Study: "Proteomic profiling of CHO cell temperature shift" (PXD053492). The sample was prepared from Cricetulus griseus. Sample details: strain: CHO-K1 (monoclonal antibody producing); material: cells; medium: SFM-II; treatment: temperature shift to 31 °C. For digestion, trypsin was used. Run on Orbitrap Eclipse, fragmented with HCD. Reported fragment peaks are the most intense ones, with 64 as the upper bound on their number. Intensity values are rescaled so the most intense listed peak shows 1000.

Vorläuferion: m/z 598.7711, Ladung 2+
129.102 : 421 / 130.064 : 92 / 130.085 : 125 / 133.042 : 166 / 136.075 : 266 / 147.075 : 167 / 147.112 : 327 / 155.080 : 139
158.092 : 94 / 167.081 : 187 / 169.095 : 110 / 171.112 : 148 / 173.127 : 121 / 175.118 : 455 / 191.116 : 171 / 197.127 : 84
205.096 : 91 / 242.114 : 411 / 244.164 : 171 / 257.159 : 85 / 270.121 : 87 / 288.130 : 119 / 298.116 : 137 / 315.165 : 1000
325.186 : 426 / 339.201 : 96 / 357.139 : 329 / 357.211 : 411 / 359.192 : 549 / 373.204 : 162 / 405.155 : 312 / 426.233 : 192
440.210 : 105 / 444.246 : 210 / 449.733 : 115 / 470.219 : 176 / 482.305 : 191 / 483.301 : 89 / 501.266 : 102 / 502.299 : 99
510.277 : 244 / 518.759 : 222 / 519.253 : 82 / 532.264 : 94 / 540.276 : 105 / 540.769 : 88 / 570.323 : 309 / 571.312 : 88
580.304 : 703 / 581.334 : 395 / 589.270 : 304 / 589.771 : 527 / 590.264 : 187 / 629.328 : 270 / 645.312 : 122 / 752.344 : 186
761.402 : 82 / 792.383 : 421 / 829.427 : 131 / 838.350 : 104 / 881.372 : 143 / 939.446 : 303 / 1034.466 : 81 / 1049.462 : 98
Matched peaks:
m/z 129.102: y1-H2O
m/z 130.085: y1-NH3
m/z 133.042: a1
m/z 136.075: imm. Y
m/z 147.112: y1
m/z 315.165: y6++
m/z 359.192: y3
m/z 405.155: b3
m/z 470.219: y4-NH3
m/z 518.759: y9++
m/z 540.276: y5-H2O
m/z 589.771: precursor-H2O++
m/z 590.264: precursor-NH3++
m/z 629.328: y6
m/z 792.383: y7
m/z 838.350: b7
m/z 939.446: y8
Call: C[Carbamidomethyl]PFYAAQPDK
Match probability: 0.99
Modified residues: carbamidomethylation on C1
Monoisotopic mass: 1195.5332 Da
Mass error: -4.6 ppm
Cleavages seen: 6 of 9
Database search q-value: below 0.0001
Neutral mass: 1195.528 Da
Stretches of unproven order: A5-Q7, P8-D9